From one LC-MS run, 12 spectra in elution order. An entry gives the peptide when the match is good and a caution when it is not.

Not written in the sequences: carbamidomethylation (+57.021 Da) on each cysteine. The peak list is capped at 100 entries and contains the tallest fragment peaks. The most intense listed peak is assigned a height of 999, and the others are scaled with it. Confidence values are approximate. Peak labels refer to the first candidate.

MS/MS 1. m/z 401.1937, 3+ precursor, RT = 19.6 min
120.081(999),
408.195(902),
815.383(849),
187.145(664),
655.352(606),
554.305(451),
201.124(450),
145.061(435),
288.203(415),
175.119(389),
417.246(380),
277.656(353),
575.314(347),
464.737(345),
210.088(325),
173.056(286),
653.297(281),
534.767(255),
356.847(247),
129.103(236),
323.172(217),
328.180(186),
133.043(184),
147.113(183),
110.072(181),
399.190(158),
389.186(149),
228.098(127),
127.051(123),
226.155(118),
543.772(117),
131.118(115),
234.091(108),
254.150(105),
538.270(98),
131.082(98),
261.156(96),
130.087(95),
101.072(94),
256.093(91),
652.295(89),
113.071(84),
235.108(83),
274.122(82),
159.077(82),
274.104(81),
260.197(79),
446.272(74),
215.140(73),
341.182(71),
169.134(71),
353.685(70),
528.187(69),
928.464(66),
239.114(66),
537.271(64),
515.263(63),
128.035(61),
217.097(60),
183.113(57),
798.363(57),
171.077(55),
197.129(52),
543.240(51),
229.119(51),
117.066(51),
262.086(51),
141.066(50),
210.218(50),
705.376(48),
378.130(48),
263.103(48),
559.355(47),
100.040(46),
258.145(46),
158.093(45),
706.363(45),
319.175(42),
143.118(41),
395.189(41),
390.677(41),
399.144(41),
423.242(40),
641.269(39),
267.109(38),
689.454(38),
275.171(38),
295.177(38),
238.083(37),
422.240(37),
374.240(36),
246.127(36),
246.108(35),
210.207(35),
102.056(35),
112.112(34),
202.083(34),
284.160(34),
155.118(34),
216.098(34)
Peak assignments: no ion series assigned
Peptide call: no confident match

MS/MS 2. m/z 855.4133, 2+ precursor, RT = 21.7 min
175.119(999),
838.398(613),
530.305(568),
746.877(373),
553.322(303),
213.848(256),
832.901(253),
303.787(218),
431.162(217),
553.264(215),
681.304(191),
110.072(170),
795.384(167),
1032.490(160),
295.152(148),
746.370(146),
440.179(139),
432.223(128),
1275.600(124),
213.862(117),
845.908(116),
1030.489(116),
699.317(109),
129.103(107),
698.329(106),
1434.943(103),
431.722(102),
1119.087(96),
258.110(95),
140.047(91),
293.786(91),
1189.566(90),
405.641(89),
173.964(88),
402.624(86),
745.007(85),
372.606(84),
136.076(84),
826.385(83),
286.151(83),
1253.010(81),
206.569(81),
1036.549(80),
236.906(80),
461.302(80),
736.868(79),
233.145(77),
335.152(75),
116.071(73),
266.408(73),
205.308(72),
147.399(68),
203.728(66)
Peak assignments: no ion series assigned
Peptide call: unassigned

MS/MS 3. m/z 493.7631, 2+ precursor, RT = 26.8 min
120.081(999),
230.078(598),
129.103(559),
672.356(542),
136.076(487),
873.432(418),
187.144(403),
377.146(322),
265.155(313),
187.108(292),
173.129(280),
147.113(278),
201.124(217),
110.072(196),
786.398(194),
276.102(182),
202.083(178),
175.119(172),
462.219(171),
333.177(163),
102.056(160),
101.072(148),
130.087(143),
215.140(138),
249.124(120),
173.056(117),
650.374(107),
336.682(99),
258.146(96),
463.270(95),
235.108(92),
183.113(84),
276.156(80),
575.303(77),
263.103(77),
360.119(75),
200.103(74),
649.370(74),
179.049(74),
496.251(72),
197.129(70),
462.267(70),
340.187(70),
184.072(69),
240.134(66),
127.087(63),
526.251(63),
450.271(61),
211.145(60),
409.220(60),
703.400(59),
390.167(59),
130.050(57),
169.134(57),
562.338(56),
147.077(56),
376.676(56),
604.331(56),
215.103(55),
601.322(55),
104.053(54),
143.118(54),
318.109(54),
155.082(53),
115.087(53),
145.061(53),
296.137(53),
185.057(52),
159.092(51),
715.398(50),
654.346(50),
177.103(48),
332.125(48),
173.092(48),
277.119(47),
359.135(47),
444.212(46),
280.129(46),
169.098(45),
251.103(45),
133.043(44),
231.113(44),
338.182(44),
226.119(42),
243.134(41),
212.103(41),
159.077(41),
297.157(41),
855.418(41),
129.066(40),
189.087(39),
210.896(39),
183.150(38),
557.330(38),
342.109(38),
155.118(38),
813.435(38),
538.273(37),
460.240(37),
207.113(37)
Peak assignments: [(147.113, "y1 +K"), (276.156, "y2 +E"), (333.177, "y3 +G"), (672.356, "y6 +EIP"), (336.682, "y6 2+"), (444.212, "b4"), (654.346, "b6 +IP"), (129.103, "y1-H2O"), (130.087, "y1-NH3"), (258.146, "y2-H2O"), (169.098, "b2-NH3"), (297.157, "b3-H2O"), (102.056, "E immonium")]
Peptide call: KGEEIPGEK
Probability correct: 55%
Also possible: none

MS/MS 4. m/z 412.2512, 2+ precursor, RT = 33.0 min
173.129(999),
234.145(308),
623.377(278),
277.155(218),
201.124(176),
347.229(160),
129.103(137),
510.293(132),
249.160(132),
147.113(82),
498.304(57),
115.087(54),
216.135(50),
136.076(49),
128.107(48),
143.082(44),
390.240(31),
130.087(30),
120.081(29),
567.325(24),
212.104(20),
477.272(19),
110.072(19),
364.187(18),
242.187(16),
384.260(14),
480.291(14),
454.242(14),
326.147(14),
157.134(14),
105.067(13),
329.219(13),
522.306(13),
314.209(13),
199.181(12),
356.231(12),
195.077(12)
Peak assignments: [(147.113, "y1 +K"), (234.145, "y2 +S"), (347.229, "y3 +I"), (510.293, "y4 +Y"), (623.377, "y5 +L"), (201.124, "b2 +SI"), (314.209, "b3 +L"), (477.272, "b4 +Y"), (129.103, "y1-H2O"), (130.087, "y1-NH3"), (216.135, "y2-H2O"), (329.219, "y3-H2O"), (173.129, "a2"), (249.160, "LY-CO internal"), (277.155, "LY internal"), (364.187, "YIS internal"), (390.240, "ILY internal"), (136.076, "Y immonium")]
Peptide call: SILYISK
Probability correct: 80%
Also possible: none

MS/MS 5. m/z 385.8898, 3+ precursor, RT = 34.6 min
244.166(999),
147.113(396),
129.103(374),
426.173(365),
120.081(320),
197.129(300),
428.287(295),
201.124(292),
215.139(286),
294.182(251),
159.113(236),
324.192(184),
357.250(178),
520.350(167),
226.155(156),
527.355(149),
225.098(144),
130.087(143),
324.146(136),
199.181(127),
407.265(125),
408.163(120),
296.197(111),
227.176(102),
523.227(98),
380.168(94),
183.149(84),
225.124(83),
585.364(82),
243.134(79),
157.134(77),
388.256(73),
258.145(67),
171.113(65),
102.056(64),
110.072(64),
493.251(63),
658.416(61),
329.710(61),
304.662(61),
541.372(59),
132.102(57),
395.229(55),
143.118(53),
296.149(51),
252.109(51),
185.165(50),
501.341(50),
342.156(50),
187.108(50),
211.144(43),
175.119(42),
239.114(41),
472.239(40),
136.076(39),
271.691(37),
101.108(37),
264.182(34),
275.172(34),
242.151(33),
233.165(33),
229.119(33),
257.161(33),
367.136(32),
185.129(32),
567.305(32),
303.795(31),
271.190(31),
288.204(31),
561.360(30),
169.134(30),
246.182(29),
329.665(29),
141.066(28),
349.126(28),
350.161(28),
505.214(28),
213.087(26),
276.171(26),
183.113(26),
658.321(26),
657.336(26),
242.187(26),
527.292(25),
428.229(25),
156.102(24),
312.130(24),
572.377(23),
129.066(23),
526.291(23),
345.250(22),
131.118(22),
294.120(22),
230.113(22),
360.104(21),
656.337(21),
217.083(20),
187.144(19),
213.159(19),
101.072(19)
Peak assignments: [(147.113, "y1 +K"), (294.182, "y2 +F"), (407.265, "y3 +L"), (520.350, "y4 +I"), (225.098, "b2 +SH"), (312.130, "b3 +S"), (426.173, "b4 +N"), (523.227, "b5 +P"), (129.103, "y1-H2O"), (130.087, "y1-NH3"), (276.171, "y2-H2O"), (294.120, "b3-H2O"), (408.163, "b4-H2O"), (505.214, "b5-H2O"), (101.108, "K immonium"), (110.072, "H immonium"), (120.081, "F immonium")]
Peptide call: SHSNPIILFK
Probability correct: 99%
Also possible: none

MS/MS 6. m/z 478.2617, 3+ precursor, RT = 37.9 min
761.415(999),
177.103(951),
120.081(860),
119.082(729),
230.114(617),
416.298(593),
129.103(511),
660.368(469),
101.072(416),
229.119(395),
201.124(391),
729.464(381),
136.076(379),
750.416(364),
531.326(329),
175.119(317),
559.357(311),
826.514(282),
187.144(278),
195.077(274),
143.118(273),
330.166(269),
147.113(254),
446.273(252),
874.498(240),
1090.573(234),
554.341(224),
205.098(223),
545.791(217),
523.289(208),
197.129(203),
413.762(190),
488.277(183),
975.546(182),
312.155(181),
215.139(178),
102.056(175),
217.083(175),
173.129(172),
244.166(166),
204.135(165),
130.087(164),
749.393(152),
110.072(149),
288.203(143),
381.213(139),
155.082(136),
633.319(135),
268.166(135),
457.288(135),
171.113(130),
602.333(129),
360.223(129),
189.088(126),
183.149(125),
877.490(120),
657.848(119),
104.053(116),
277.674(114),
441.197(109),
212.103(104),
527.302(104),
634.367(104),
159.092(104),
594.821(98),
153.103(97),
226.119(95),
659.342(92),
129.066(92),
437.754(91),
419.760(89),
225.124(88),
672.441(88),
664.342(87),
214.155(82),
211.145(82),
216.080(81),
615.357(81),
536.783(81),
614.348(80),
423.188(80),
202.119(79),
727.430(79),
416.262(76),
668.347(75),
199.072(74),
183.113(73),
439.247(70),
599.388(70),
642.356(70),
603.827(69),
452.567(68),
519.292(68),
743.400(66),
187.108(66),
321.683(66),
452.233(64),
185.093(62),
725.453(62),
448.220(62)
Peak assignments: [(175.119, "y1 +R"), (202.119, "y3 2+ +VE"), (660.368, "y6 +GSL"), (761.415, "y7 +T"), (381.213, "y7 2+"), (874.498, "y8 +I"), (437.754, "y8 2+"), (975.546, "y9 +T"), (488.277, "y9 2+"), (229.119, "b2 +DL"), (642.356, "y6-H2O"), (321.683, "y6-H2O 2+"), (743.400, "y7-H2O"), (441.197, "b4-NH3"), (201.124, "a2"), (101.072, "Q immonium"), (102.056, "E immonium")]
Peptide call: DLQTTITGSLVER
Probability correct: 80%
Also possible: none

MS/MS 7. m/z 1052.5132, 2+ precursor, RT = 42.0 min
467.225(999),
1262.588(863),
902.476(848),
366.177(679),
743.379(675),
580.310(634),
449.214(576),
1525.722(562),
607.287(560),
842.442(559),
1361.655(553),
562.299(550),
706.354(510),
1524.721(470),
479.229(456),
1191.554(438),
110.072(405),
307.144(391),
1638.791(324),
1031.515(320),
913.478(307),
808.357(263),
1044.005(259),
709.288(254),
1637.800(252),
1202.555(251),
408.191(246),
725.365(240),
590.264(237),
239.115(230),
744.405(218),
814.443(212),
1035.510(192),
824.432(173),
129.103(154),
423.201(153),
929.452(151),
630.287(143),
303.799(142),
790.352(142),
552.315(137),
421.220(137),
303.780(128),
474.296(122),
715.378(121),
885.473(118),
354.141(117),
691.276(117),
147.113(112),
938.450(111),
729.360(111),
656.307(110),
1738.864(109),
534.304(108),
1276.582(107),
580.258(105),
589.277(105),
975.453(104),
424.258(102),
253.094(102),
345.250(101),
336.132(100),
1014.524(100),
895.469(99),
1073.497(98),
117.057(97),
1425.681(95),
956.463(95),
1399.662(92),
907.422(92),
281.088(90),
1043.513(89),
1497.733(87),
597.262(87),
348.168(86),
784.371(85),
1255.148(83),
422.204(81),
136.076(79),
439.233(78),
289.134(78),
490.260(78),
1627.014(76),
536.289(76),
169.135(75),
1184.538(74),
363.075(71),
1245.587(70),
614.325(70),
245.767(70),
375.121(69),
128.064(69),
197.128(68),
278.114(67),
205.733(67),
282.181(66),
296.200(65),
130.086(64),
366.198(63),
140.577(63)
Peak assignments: no ion series assigned
Peptide call: no reliable match

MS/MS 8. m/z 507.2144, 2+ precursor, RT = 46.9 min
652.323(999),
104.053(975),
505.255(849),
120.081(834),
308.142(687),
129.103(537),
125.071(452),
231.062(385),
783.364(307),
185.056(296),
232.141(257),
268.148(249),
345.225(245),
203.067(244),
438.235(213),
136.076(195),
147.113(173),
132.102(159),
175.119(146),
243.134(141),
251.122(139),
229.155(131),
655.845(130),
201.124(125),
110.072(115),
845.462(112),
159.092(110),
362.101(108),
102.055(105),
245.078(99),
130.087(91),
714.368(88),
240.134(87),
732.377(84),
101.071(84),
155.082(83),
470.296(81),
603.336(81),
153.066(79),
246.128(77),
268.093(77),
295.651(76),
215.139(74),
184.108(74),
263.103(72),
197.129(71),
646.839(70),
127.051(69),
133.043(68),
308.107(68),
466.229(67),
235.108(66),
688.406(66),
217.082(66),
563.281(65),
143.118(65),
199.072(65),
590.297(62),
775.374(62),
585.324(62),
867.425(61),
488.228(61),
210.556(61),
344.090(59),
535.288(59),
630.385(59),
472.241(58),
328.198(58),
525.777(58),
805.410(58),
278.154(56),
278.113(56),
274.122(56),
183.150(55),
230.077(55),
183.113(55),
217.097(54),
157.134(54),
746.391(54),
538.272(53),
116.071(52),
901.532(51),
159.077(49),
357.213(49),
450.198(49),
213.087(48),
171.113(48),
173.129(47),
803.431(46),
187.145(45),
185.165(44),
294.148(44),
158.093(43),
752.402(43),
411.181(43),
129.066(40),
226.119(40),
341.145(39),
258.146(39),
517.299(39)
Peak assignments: no ion series assigned
Peptide call: no peptide assigned

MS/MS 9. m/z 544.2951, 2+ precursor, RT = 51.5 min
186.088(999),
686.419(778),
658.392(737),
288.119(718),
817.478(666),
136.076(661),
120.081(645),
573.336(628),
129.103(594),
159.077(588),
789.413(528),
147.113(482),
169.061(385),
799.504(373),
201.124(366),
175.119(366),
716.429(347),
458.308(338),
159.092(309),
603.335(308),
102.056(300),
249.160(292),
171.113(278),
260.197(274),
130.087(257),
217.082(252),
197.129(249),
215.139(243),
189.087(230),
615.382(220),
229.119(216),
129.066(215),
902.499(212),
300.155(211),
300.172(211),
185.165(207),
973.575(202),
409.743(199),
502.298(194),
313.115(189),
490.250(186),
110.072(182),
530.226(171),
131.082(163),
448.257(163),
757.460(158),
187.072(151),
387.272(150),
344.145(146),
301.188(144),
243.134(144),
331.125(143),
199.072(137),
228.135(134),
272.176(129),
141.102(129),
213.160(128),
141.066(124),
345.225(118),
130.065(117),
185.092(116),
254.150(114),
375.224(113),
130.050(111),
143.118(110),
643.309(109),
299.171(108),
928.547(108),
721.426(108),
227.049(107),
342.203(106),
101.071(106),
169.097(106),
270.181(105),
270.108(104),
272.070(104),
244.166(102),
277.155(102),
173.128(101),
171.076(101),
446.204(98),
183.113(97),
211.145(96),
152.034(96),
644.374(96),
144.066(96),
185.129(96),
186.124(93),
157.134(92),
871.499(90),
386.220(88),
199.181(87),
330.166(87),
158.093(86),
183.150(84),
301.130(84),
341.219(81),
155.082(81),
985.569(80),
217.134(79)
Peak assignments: [(147.113, "y1 +K"), (260.197, "y2 +I"), (375.224, "y3 +D"), (490.250, "y4 +D"), (603.335, "y5 +L"), (789.413, "y6 +W"), (902.499, "y7 +I"), (186.088, "b2 +GQ"), (299.171, "b3 +I"), (129.103, "y1-H2O"), (130.087, "y1-NH3"), (169.061, "b2-NH3"), (158.093, "a2"), (101.071, "Q immonium"), (159.092, "W immonium")]
Peptide call: GQIWLDDIK
Probability correct: 98%
Also possible: none

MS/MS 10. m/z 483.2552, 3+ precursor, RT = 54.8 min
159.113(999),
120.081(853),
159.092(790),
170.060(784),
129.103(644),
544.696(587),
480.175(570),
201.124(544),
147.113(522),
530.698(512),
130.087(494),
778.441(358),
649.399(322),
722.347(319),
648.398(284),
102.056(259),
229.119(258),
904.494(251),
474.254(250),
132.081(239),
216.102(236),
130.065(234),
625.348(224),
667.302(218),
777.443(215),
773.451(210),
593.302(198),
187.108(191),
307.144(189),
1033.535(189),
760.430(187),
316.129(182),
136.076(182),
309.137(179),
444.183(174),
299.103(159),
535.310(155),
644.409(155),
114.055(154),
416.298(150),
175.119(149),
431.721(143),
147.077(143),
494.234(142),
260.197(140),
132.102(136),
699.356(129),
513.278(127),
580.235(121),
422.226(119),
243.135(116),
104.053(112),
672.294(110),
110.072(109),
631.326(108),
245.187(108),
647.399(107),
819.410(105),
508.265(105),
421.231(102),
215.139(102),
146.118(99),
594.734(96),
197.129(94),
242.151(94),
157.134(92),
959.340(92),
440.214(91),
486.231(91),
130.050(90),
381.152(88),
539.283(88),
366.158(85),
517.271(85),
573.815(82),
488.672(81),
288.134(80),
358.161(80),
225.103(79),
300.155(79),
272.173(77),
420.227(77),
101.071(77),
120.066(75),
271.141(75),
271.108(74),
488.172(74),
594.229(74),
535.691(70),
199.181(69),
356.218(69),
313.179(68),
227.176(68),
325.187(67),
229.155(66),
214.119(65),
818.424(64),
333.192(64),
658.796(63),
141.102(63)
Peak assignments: [(175.119, "y1 +R"), (416.298, "y3 +KL"), (644.409, "y5 +LD"), (773.451, "y6 +E"), (904.494, "y7 +M"), (1033.535, "y8 +E"), (517.271, "y8 2+"), (573.815, "y9 2+ +L"), (631.326, "y10 2+ +D"), (187.108, "b2 +SV"), (508.265, "y8-H2O 2+"), (159.113, "a2"), (102.056, "E immonium"), (104.053, "M immonium")]
Peptide call: SVDLEMELDKLR
Probability correct: 90%
Also possible: none

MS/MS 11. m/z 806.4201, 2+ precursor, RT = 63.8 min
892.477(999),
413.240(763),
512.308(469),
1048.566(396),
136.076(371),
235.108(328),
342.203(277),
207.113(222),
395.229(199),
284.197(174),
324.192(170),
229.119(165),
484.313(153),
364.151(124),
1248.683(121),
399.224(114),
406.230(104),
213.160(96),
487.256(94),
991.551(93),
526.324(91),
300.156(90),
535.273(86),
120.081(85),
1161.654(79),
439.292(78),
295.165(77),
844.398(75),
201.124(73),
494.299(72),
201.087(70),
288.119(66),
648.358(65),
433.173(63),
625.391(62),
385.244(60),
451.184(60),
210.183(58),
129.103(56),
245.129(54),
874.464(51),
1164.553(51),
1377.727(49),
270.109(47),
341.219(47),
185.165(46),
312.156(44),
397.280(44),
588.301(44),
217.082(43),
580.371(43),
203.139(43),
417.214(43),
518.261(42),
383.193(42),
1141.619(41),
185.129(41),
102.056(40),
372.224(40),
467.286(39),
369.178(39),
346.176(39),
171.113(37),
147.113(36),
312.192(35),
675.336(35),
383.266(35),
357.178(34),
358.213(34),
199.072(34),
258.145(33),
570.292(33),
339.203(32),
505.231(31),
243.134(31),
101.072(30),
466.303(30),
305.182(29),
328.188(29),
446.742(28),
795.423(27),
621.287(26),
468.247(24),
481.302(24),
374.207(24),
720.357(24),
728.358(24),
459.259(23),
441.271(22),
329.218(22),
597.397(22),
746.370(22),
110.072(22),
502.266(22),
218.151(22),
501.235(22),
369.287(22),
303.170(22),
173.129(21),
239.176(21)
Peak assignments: no ion series assigned
Peptide call: no peptide assigned

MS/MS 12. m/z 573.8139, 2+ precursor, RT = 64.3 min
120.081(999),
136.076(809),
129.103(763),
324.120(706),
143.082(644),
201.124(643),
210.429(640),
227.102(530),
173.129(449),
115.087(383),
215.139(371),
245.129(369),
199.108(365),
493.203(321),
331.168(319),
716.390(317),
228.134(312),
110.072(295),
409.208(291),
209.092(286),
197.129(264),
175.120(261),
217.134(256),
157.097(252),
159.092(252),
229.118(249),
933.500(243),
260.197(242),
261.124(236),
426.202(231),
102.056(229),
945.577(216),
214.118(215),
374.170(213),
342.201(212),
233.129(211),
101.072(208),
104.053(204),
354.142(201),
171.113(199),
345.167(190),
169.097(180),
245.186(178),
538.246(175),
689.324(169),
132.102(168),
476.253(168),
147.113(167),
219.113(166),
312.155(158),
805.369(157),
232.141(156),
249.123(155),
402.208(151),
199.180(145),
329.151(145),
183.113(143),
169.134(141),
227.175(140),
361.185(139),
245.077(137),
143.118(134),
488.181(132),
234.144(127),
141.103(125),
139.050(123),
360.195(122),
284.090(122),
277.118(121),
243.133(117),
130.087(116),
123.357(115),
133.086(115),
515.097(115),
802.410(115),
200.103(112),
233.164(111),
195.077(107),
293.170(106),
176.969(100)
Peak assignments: no ion series assigned
Peptide call: unassigned

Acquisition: The origin of the sample is Actinia fragacea. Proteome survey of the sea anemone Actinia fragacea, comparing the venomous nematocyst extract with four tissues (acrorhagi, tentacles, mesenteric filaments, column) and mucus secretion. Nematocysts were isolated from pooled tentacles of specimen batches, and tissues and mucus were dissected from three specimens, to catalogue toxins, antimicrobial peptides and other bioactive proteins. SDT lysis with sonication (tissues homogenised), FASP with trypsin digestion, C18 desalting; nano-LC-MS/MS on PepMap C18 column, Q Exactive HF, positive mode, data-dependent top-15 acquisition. Sample details: extract: SDT buffer protein extract, trypsin digest. Cleavage enzyme: trypsin. Run on Q Exactive HF, fragmented with HCD.